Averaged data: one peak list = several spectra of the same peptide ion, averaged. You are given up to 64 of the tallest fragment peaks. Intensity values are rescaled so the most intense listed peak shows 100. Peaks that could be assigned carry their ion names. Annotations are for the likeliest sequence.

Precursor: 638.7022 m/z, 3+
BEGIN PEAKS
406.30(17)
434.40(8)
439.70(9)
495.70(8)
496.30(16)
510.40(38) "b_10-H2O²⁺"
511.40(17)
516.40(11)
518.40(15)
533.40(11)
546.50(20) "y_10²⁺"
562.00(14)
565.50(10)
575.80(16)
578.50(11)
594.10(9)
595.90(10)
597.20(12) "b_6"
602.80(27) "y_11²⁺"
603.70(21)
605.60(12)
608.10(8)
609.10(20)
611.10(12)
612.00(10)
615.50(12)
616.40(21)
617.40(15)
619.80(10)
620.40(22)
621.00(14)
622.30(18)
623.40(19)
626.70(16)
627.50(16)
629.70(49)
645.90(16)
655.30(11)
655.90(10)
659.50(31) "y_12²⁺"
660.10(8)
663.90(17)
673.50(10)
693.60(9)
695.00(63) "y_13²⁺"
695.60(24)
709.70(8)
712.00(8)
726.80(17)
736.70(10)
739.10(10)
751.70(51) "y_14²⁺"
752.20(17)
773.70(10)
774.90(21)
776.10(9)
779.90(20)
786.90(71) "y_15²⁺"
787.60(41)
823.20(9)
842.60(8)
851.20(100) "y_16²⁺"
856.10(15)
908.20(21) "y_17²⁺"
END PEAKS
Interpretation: VNQALALITIGAREAAFR [99%]
Monoisotopic mass: 1913.0847 Da
Bonds covered: 8 of 17
Order not fixed by the main ion series: T9-R18

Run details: The sample analysed here came from Schizosaccharomyces pombe. Fragmentation | CID. Fragments were measured at unit resolution, so match them within 0.5 m/z.